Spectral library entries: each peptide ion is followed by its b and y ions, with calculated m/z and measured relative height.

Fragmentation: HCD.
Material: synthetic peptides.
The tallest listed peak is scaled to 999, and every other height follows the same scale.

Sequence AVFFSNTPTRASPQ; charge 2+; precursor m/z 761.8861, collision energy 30
m_z: 1376.696 | intensity: 70 | ion: b13
m_z: 1279.643 | intensity: 400 | ion: b12
m_z: 1205.591 | intensity: 240 | ion: y11
m_z: 1192.611 | intensity: 260 | ion: b11
m_z: 1058.522 | intensity: 490 | ion: y10
m_z: 971.490 | intensity: 270 | ion: y9
m_z: 857.448 | intensity: 190 | ion: y8
m_z: 756.400 | intensity: 689 | ion: y7
m_z: 688.852 | intensity: 60 | ion: b13++
m_z: 558.299 | intensity: 50 | ion: y5
m_z: 331.161 | intensity: 140 | ion: y3
m_z: 318.181 | intensity: 270 | ion: b3
m_z: 244.129 | intensity: 999 | ion: y2
m_z: 171.113 | intensity: 220 | ion: b2
m_z: 147.076 | intensity: 649 | ion: y1

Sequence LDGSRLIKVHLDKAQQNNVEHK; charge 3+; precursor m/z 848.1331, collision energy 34
m_z: 1347.774 | intensity: 180 | ion: b12
m_z: 1130.114 | intensity: 420 | ion: b20++
m_z: 1119.663 | intensity: 260 | ion: b10
m_z: 1067.523 | intensity: 410 | ion: y9
m_z: 1065.593 | intensity: 240 | ion: b19++
m_z: 1016.058 | intensity: 330 | ion: b18++
m_z: 1007.563 | intensity: 200 | ion: y17++
m_z: 982.604 | intensity: 210 | ion: b9
m_z: 883.536 | intensity: 340 | ion: b8
m_z: 868.427 | intensity: 250 | ion: y7
m_z: 830.432 | intensity: 230 | ion: y14++
m_z: 773.957 | intensity: 340 | ion: b14++
m_z: 755.441 | intensity: 300 | ion: b7
m_z: 738.438 | intensity: 480 | ion: b13++
m_z: 712.368 | intensity: 240 | ion: y12++
m_z: 674.391 | intensity: 500 | ion: b12++
m_z: 616.877 | intensity: 250 | ion: b11++
m_z: 560.335 | intensity: 869 | ion: b10++
m_z: 413.214 | intensity: 270 | ion: y3
m_z: 286.140 | intensity: 200 | ion: b3
m_z: 284.172 | intensity: 999 | ion: y2
m_z: 147.113 | intensity: 380 | ion: y1

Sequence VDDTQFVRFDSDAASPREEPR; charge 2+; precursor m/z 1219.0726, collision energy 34
m_z: 1654.734 | intensity: 40 | ion: b15
m_z: 1425.628 | intensity: 500 | ion: b12
m_z: 1223.569 | intensity: 599 | ion: b10
m_z: 1214.576 | intensity: 440 | ion: y11
m_z: 1132.017 | intensity: 260 | ion: b20++
m_z: 1127.544 | intensity: 30 | ion: y10
m_z: 1112.025 | intensity: 809 | ion: y19++
m_z: 1108.542 | intensity: 40 | ion: b9
m_z: 1083.490 | intensity: 280 | ion: b19++
m_z: 1054.511 | intensity: 709 | ion: y18++
m_z: 1018.969 | intensity: 90 | ion: b18++
m_z: 1012.517 | intensity: 779 | ion: y9
m_z: 1003.988 | intensity: 40 | ion: y17++
m_z: 961.474 | intensity: 100 | ion: b8
m_z: 954.448 | intensity: 60 | ion: b17++
m_z: 941.480 | intensity: 30 | ion: y8
m_z: 870.443 | intensity: 30 | ion: y7
m_z: 866.424 | intensity: 30 | ion: y15++
m_z: 805.373 | intensity: 40 | ion: b7
m_z: 783.411 | intensity: 120 | ion: y6
m_z: 706.304 | intensity: 70 | ion: b6
m_z: 607.792 | intensity: 70 | ion: y11++
m_z: 559.236 | intensity: 40 | ion: b5
m_z: 530.257 | intensity: 130 | ion: y4
m_z: 401.214 | intensity: 150 | ion: y3
m_z: 330.130 | intensity: 30 | ion: b3
m_z: 272.172 | intensity: 999 | ion: y2
m_z: 175.119 | intensity: 100 | ion: y1

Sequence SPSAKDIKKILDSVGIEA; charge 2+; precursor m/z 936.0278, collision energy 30
m_z: 1296.752 | intensity: 160 | ion: b12
m_z: 1181.725 | intensity: 130 | ion: b11
m_z: 1068.641 | intensity: 190 | ion: b10
m_z: 1044.594 | intensity: 80 | ion: y10
m_z: 955.557 | intensity: 120 | ion: b9
m_z: 892.512 | intensity: 70 | ion: y17++
m_z: 891.504 | intensity: 619 | ion: b17++
m_z: 827.462 | intensity: 799 | ion: b8
m_z: 826.983 | intensity: 999 | ion: b16++
m_z: 770.441 | intensity: 649 | ion: b15++
m_z: 741.930 | intensity: 569 | ion: b14++
m_z: 699.367 | intensity: 230 | ion: b7
m_z: 692.396 | intensity: 80 | ion: b13++
m_z: 648.880 | intensity: 110 | ion: b12++
m_z: 586.283 | intensity: 210 | ion: b6
m_z: 471.256 | intensity: 150 | ion: b5
m_z: 343.161 | intensity: 110 | ion: b4
m_z: 272.124 | intensity: 90 | ion: b3
m_z: 219.098 | intensity: 80 | ion: y2
m_z: 185.092 | intensity: 130 | ion: b2

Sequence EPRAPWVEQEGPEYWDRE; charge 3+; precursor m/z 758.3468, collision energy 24
m_z: 1437.592 | intensity: 90 | ion: y11
m_z: 1308.549 | intensity: 150 | ion: y10
m_z: 1279.607 | intensity: 190 | ion: b11
m_z: 1222.585 | intensity: 190 | ion: b10
m_z: 1180.491 | intensity: 350 | ion: y9
m_z: 1093.542 | intensity: 140 | ion: b9
m_z: 1063.490 | intensity: 30 | ion: b17++
m_z: 1051.448 | intensity: 959 | ion: y8
m_z: 994.427 | intensity: 719 | ion: y7
m_z: 965.484 | intensity: 310 | ion: b8
m_z: 927.926 | intensity: 40 | ion: b15++
m_z: 910.400 | intensity: 40 | ion: y14++
m_z: 897.374 | intensity: 100 | ion: y6
m_z: 836.441 | intensity: 490 | ion: b7
m_z: 834.886 | intensity: 90 | ion: b14++
m_z: 768.834 | intensity: 40 | ion: y12++
m_z: 768.331 | intensity: 420 | ion: y5
m_z: 753.355 | intensity: 130 | ion: b13++
m_z: 737.373 | intensity: 290 | ion: b6
m_z: 688.833 | intensity: 30 | ion: b12++
m_z: 654.778 | intensity: 200 | ion: y10++
m_z: 640.307 | intensity: 340 | ion: b11++
m_z: 611.796 | intensity: 480 | ion: b10++
m_z: 605.268 | intensity: 599 | ion: y4
m_z: 590.749 | intensity: 160 | ion: y9++
m_z: 551.294 | intensity: 20 | ion: b5
m_z: 547.275 | intensity: 330 | ion: b9++
m_z: 526.228 | intensity: 709 | ion: y8++
m_z: 497.717 | intensity: 999 | ion: y7++
m_z: 483.246 | intensity: 240 | ion: b8++
m_z: 454.241 | intensity: 80 | ion: b4
m_z: 419.188 | intensity: 310 | ion: y3
m_z: 418.724 | intensity: 160 | ion: b7++
m_z: 384.669 | intensity: 40 | ion: y5++
m_z: 383.204 | intensity: 60 | ion: b3
m_z: 369.190 | intensity: 30 | ion: b6++
m_z: 304.162 | intensity: 170 | ion: y2
m_z: 227.103 | intensity: 110 | ion: b2
m_z: 148.060 | intensity: 60 | ion: y1

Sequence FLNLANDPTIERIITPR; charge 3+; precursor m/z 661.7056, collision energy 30
m_z: 918.521 | intensity: 40 | ion: y16++
m_z: 861.979 | intensity: 739 | ion: y15++
m_z: 805.949 | intensity: 50 | ion: b14++
m_z: 804.957 | intensity: 300 | ion: y14++
m_z: 749.407 | intensity: 100 | ion: b13++
m_z: 748.415 | intensity: 859 | ion: y13++
m_z: 712.896 | intensity: 420 | ion: y12++
m_z: 655.875 | intensity: 90 | ion: y11++
m_z: 598.362 | intensity: 999 | ion: y10++
m_z: 559.324 | intensity: 20 | ion: b5
m_z: 488.287 | intensity: 40 | ion: b4
m_z: 442.769 | intensity: 10 | ion: y7++
m_z: 378.248 | intensity: 20 | ion: y6++
m_z: 375.203 | intensity: 330 | ion: b3
m_z: 272.172 | intensity: 20 | ion: y2
m_z: 261.160 | intensity: 250 | ion: b2
m_z: 175.119 | intensity: 10 | ion: y1

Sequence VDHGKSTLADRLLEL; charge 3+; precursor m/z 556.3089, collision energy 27
m_z: 942.562 | intensity: 83 | ion: y8
m_z: 829.478 | intensity: 472 | ion: y7
m_z: 784.426 | intensity: 111 | ion: y14++
m_z: 768.412 | intensity: 999 | ion: b14++
m_z: 758.441 | intensity: 194 | ion: y6
m_z: 726.912 | intensity: 278 | ion: y13++
m_z: 725.358 | intensity: 55 | ion: b7
m_z: 703.891 | intensity: 583 | ion: b13++
m_z: 658.383 | intensity: 111 | ion: y12++
m_z: 647.349 | intensity: 166 | ion: b12++
m_z: 643.414 | intensity: 28 | ion: y5
m_z: 624.310 | intensity: 28 | ion: b6
m_z: 590.807 | intensity: 83 | ion: b11++
m_z: 537.278 | intensity: 83 | ion: b5
m_z: 455.243 | intensity: 55 | ion: b9++
m_z: 419.725 | intensity: 166 | ion: b8++
m_z: 363.182 | intensity: 55 | ion: b7++
m_z: 352.162 | intensity: 83 | ion: b3
m_z: 261.145 | intensity: 83 | ion: y2
m_z: 215.103 | intensity: 83 | ion: b2
m_z: 132.102 | intensity: 444 | ion: y1

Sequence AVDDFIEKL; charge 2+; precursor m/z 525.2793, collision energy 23
m_z: 978.514 | intensity: 30 | ion: y8
m_z: 918.457 | intensity: 50 | ion: b8
m_z: 879.446 | intensity: 999 | ion: y7
m_z: 790.362 | intensity: 70 | ion: b7
m_z: 764.419 | intensity: 100 | ion: y6
m_z: 661.319 | intensity: 40 | ion: b6
m_z: 649.392 | intensity: 70 | ion: y5
m_z: 548.235 | intensity: 50 | ion: b5
m_z: 502.324 | intensity: 60 | ion: y4
m_z: 489.761 | intensity: 50 | ion: y8++
m_z: 459.732 | intensity: 30 | ion: b8++
m_z: 440.227 | intensity: 10 | ion: y7++
m_z: 401.167 | intensity: 40 | ion: b4
m_z: 389.239 | intensity: 70 | ion: y3
m_z: 286.140 | intensity: 60 | ion: b3
m_z: 260.197 | intensity: 90 | ion: y2
m_z: 171.113 | intensity: 370 | ion: b2
m_z: 132.102 | intensity: 40 | ion: y1

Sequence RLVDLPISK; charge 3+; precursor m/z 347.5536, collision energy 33
m_z: 597.372 | intensity: 70 | ion: b5
m_z: 484.288 | intensity: 999 | ion: b4
m_z: 444.282 | intensity: 170 | ion: y4
m_z: 369.261 | intensity: 110 | ion: b3
m_z: 347.229 | intensity: 260 | ion: y3
m_z: 270.192 | intensity: 100 | ion: b2
m_z: 234.145 | intensity: 539 | ion: y2
m_z: 222.644 | intensity: 110 | ion: y4++
m_z: 147.113 | intensity: 400 | ion: y1

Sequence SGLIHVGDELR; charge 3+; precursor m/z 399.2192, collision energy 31
m_z: 938.505 | intensity: 40 | ion: y8
m_z: 825.421 | intensity: 420 | ion: y7
m_z: 688.362 | intensity: 979 | ion: y6
m_z: 589.294 | intensity: 999 | ion: y5
m_z: 554.809 | intensity: 150 | ion: y10++
m_z: 532.273 | intensity: 70 | ion: y4
m_z: 526.298 | intensity: 30 | ion: y9++
m_z: 508.288 | intensity: 30 | ion: b5
m_z: 469.756 | intensity: 160 | ion: y8++
m_z: 417.246 | intensity: 250 | ion: y3
m_z: 413.214 | intensity: 909 | ion: y7++
m_z: 371.229 | intensity: 10 | ion: b4
m_z: 288.203 | intensity: 360 | ion: y2
m_z: 258.145 | intensity: 50 | ion: b3
m_z: 254.648 | intensity: 20 | ion: b5++
m_z: 175.119 | intensity: 150 | ion: y1
m_z: 145.061 | intensity: 190 | ion: b2